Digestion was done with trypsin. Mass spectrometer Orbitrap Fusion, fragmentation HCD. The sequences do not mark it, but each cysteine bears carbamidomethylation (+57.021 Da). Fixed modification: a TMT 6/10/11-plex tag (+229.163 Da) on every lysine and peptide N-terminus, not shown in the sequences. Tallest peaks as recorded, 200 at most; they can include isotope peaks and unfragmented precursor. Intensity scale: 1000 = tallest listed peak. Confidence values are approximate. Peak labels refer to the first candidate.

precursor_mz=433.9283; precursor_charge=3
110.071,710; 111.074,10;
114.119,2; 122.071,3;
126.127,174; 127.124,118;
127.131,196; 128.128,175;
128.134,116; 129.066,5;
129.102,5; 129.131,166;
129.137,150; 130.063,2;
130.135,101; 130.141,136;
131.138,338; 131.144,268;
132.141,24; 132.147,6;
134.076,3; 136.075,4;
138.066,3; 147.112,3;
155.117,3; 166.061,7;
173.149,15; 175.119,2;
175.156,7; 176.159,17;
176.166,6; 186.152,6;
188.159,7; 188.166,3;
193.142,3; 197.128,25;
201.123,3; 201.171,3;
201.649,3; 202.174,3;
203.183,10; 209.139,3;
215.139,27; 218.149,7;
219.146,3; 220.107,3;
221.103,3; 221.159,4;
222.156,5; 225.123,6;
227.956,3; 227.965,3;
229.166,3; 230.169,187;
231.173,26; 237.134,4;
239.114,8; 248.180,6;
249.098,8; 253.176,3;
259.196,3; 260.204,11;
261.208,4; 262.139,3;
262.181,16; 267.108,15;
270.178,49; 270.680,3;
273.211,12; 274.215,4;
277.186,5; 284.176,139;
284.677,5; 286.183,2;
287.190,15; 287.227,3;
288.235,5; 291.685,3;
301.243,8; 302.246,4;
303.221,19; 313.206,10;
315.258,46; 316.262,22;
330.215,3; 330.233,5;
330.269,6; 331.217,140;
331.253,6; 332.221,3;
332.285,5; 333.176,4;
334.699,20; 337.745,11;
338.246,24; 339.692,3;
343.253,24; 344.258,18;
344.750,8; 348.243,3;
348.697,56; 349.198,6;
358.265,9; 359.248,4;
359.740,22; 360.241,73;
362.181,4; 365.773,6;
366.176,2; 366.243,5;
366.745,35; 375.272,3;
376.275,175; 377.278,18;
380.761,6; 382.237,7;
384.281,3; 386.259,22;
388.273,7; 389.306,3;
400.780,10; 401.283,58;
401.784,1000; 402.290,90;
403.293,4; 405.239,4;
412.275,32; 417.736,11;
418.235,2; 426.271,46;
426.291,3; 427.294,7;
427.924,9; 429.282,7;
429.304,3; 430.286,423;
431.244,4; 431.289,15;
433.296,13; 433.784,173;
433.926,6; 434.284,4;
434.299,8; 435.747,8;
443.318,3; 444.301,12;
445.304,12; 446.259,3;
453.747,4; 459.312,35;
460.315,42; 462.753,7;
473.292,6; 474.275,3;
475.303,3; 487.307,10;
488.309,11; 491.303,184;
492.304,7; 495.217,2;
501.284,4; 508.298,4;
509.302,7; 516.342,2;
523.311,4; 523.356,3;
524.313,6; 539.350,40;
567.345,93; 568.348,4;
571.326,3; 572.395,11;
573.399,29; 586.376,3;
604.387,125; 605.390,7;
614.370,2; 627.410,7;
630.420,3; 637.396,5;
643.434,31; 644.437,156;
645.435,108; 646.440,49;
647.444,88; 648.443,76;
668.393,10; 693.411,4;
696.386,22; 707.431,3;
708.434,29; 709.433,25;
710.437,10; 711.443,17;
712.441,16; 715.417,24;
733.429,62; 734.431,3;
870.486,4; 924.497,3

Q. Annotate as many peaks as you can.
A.
ion	m/z
imm H	110.071
imm H M+1	111.074
tag reporter	126.127
tag reporter	127.124
tag reporter	127.131
tag reporter	128.128
tag reporter	128.134
tag reporter	129.131
tag reporter	129.137
tag reporter	130.135
tag reporter	130.141
tag reporter	131.138
tag reporter	131.144
tag reporter M+1	132.141
tag reporter M+1	132.147
VH-CO internal	209.139
intact tag	230.169
intact tag M+1	231.173
VH internal	237.134
HE-CO internal	239.114
HE-H2O internal	249.098
HE internal	267.108
b3²⁺	284.176
b3²⁺ M+1	284.677
a1	303.221
b1	331.217
b1 M+1	332.221
b4-H2O²⁺	339.692
b4²⁺	348.697
b4²⁺ M+1	349.198
y1-H2O	358.265
y1-NH3	359.248
VHE internal	366.176
y1	376.275
y1 M+1	377.278
b5²⁺	405.239
b2-H2O	412.275
precursor-H2O³⁺	427.924
b2	430.286
b2 M+1	431.289
precursor³⁺	433.926
y5²⁺	435.747
b6-H2O²⁺	453.747
b6²⁺	462.753
y2-H2O	473.292
y2-NH3	474.275
y2	491.303
y2 M+1	492.304
HELD internal	495.217
a3	539.350
b3	567.345
b3 M+1	568.348
y3-H2O	586.376
y3	604.387
y3 M+1	605.390
a4	668.393
b4	696.386
y4-H2O	715.417
y4	733.429
y4 M+1	734.431
y5	870.486
b6	924.497

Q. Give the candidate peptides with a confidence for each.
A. TVHELDK
Estimated confidence: almost certain, 99%

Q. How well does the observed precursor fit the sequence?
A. From the calculated m/z, 433.9273, an error of +2.4 ppm follows.

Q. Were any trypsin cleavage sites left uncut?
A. Zero.

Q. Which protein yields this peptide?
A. Paramyosin, long form (Prm, P35415), residues 413 to 419.